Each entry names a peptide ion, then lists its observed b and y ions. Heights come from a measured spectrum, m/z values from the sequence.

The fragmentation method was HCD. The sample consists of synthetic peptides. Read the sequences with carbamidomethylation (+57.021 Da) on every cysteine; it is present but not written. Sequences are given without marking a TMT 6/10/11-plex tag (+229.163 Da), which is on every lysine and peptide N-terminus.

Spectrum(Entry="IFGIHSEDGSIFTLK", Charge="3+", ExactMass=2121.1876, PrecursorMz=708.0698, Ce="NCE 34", mass_to_charge=np.array([737.476, 590.407, 636.825, 660.428, 376.276, 564.798, 593.309, 489.360, 399.247, 442.763, 507.285, 850.560, 547.344, 797.487, 994.613, 693.367, 937.592, 1109.640, 766.901, 1325.715, 343.254, 1238.683, 731.891, 884.519, 817.425, 1272.642, 1128.589, 1185.610]), i=np.array([999, 670, 658, 536, 463, 439, 439, 402, 329, 256, 219, 207, 158, 134, 134, 97, 97, 97, 73, 61, 49, 49, 37, 37, 24, 24, 12, 12]), assignment=["y4", "y3", "b10^2+", "b4", "y1", "b8^2+", "b9^2+", "y2", "b5^2+", "b6^2+", "b7^2+", "y5", "b3", "b5", "y7", "b11^2+", "y6", "y8", "b12^2+", "y10", "b1", "y9", "y11^2+", "b6", "b13^2+", "b10", "b8", "b9"])

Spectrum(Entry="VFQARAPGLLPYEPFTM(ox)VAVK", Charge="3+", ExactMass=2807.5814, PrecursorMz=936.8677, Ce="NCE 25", mass_to_charge=np.array([836.475, 569.331, 641.895, 763.910, 1137.654, 1282.783, 376.276, 475.344, 546.381, 958.535, 1132.111, 1167.630, 1217.164, 1671.942, 645.450, 771.953, 893.533, 1009.059, 1082.577, 1240.682, 1526.813]), i=np.array([999, 416, 416, 416, 416, 250, 166, 166, 166, 166, 166, 166, 166, 166, 83, 83, 83, 83, 83, 83, 83]), assignment=["b13^2+", "y8^2+", "b10^2+", "y11^2+", "y8", "b10", "y1", "y2", "y3", "b15^2+", "b18^2+", "b19^2+", "b20^2+", "b13", "y4", "b12^2+", "y6", "b16^2+", "b17^2+", "y20^2+", "y11"])

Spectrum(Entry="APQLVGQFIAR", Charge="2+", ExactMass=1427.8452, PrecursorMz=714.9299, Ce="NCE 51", mass_to_charge=np.array([526.319, 301.207, 175.119, 639.403, 246.156, 398.260, 691.389, 795.493, 359.240, 738.471, 506.309, 790.457, 903.541, 923.551, 1128.652, 634.367, 1031.600]), i=np.array([999, 936, 885, 569, 152, 152, 126, 114, 101, 101, 89, 76, 51, 38, 38, 25, 25]), assignment=["b3", "b1", "y1", "b4", "y2", "b2", "y6", "b6", "y3", "b5", "y4", "y7", "y8", "b7", "y10", "y5", "y9"])

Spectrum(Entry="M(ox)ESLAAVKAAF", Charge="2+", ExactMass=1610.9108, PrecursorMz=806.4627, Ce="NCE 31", mass_to_charge=np.array([723.923, 665.418, 906.561, 652.886, 835.524, 688.405, 1106.677, 764.487, 1235.720, 1019.645, 848.439, 777.401, 947.507, 377.206, 506.248, 593.280, 706.364]), i=np.array([999, 864, 763, 752, 752, 674, 584, 528, 494, 427, 359, 314, 292, 258, 247, 236, 236]), assignment=["b10^2+", "y4", "y7", "b8^2+", "y6", "b9^2+", "y9", "y5", "y10", "y8", "b6", "b5", "b7", "b1", "b2", "b3", "b4"])

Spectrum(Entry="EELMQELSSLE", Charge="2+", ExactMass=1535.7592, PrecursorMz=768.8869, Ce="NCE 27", mass_to_charge=np.array([989.481, 732.380, 860.439, 1102.565, 261.145, 1189.597, 601.339, 148.060, 435.209, 348.177, 1276.629]), i=np.array([999, 440, 373, 306, 266, 200, 173, 93, 93, 80, 80]), assignment=["b6", "b4", "b5", "b7", "y2", "b8", "b3", "y1", "y4", "y3", "b9"])